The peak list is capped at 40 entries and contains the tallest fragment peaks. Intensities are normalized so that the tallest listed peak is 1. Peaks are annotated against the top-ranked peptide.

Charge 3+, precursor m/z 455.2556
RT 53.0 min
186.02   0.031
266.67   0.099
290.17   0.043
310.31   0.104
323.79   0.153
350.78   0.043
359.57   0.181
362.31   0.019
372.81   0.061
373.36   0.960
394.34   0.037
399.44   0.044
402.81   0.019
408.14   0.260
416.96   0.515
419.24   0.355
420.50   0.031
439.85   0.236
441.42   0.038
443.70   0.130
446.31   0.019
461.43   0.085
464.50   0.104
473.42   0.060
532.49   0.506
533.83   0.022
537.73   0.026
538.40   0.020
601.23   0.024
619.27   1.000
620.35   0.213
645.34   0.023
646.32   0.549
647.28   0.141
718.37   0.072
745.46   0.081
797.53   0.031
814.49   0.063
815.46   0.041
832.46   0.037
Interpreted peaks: y2 +DR (290.17), y3 +E (419.24), y5 +SI (619.27), y5++ (310.31), y6 +V (718.37), y6++ (359.57), b1 +(tmtpro)-G (362.31), b2 +V (461.43), b4 +AN (646.32), b4++ (323.79), b5 +V (745.46), b5++ (373.36), b7++ +SI (473.42), b8++ +E (537.73), y6-H2O++ (350.78), b7-H2O++ (464.50), y4++ or b3++ (266.67), y7++ or b6++ (416.96), y8-NH3++ or y8-H2O++ (443.70), y4 or b3 (532.49), y5 isotope (620.35), b4 isotope (647.28)
Peptide candidates:
1. (tmtpro)-GVANVSIEDR (secure)
Mods: a TMTpro tag on the N-terminus
Elemental formula: C51[13C]7H99N15[15N]2O20
Share of listed intensity explained: 84%
Cleavages seen: 6 of 9
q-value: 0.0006
Protein match: Superoxide dismutase [Cu-Zn] (Sod1, P08228)
Position in protein: 94-103
Organism: Mus musculus
Neutral mass: 1362.745 Da
Termini: one end was not made by the enzyme

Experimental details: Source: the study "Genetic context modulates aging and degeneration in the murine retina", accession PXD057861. The sample originates from Mus musculus. Protease: trypsin. Instrument: Orbitrap Eclipse; fragmentation: CID. Expect fragment mass errors of up to 0.5 m/z.